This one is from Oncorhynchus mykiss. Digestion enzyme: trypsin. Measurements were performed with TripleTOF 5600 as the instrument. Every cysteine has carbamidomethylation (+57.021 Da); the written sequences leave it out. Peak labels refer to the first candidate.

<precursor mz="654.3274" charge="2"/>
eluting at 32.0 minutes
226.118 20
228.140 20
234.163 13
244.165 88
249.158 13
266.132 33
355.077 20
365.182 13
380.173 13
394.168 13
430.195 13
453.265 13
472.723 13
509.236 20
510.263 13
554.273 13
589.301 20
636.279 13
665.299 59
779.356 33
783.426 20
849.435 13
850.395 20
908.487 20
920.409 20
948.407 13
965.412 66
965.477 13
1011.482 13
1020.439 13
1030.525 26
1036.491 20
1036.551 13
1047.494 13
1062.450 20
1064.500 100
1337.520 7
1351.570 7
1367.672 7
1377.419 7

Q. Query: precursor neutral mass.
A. A neutral mass of 1306.640 Da follows from (m/z − 1.00728) × 2.

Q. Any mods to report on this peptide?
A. No modification to report.

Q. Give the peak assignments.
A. [(244.165, "y2 +PK"), (908.487, "y7"), (1036.551, "y8 +Q"), (665.299, "b6"), (779.356, "b7 +N"), (965.412, "b8 +W"), (1064.500, "b9 +V"), (510.263, "y8-NH3++"), (948.407, "b8-NH3"), (380.173, "int(HQN)")]

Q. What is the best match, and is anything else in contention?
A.
1. GDVQHQNWVPK	firm

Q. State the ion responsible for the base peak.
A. The ion at m/z 1064.500 is b9, corresponding to the first 9 residues (GDVQHQNWV), charge 1+.